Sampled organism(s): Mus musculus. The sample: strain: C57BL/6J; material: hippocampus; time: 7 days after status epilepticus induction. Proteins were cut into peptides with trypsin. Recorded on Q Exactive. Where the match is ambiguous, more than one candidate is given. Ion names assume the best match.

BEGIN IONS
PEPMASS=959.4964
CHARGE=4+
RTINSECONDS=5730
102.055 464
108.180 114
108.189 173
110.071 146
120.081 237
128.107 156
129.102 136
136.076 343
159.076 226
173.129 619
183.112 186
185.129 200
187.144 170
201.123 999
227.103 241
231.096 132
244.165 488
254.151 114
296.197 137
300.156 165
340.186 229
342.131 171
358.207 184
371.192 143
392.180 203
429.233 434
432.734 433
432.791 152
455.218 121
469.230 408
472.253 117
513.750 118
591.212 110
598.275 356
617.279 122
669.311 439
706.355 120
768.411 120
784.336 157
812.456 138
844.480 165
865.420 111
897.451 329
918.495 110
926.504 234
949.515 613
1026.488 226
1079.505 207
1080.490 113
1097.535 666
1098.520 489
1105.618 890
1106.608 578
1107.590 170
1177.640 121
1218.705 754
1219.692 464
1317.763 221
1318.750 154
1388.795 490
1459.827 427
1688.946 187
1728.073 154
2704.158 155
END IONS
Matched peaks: y2 +PK = 244.165 | y3 +N = 358.207 | y4 +N = 472.253 | y7 +NLL = 812.456 | y8 +H = 949.515 | y10 +GV = 1105.618 | y11 +L = 1218.705 | y12 +V = 1317.763 | y13 +A = 1388.795 | y14 +A = 1459.827 | y16²⁺ +DL = 844.480 | b2 +VT = 201.123 | b4 +LD = 429.233 | b7 +PEL = 768.411 | b8 +E = 897.451 | b9 +E = 1026.488 | b10 +A = 1097.535 | y1-H2O = 129.102 | y4-NH3 = 455.218 | b2-H2O = 183.112 | b3-H2O = 296.197 | b10-H2O = 1079.505 | a2 = 173.129 | AS internal = 159.076 | AL internal = 185.129 | PE internal = 227.103 | TE internal = 231.096 | DLA internal = 300.156 | PEL internal = 340.186 | DPE internal = 342.131 | DLAA internal = 371.192 | LYD internal = 392.180 | PELE internal = 469.230 | PELEEA internal = 669.311 | E immonium = 102.055 | H immonium = 110.071 | Y immonium = 136.076
Candidate: VTLDPELEEALASASDTELYDLAAVLGVHNLLNNPK, 90%
Chemical formula: C169H272N42O59; Precursor mass error: -0.3 ppm; Share of listed intensity explained: 69%; Protein: Tropomodulin-2 (Tmod2, Q9JKK7); Taxon: Mus musculus